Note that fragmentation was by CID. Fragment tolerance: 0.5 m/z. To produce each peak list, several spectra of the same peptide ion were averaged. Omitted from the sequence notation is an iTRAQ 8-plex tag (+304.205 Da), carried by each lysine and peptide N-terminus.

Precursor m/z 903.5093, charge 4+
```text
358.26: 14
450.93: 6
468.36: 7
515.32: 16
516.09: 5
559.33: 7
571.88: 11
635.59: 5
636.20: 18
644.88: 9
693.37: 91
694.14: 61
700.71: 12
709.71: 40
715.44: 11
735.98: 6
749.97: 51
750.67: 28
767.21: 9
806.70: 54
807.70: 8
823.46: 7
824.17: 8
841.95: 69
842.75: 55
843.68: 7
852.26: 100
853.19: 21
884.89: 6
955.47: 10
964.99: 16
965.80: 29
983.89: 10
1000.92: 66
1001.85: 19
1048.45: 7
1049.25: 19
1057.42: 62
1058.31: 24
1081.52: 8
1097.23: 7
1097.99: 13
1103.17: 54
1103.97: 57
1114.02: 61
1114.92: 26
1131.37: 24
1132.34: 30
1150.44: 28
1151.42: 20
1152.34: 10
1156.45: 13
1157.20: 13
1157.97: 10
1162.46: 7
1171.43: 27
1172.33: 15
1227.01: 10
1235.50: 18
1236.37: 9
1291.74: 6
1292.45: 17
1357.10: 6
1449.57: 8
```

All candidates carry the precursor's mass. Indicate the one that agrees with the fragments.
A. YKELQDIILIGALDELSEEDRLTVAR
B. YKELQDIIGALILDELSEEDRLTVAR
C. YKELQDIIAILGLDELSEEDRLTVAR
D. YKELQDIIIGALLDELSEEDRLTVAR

YKELQDIIAILGLDELSEEDRLTVAR, labeled C.

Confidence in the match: confident, 99%
Peak annotations:
559.33	y5
715.44	y6
358.26	y6++
644.88	y11++
709.71	y12++
767.21	y13++
823.46	y14++
852.26	y15++
964.99	y17++
1000.92	y18++
1057.42	y19++
1114.02	y20++
1171.43	y21++
1235.50	y22++
1291.74	y23++
468.36	b1
450.93	b2++
515.32	b3++
571.88	b4++
636.20	b5++
693.37	b6++
749.97	b7++
806.70	b8++
841.95	b9++
955.47	b11++
983.89	b12++
1097.99	b14++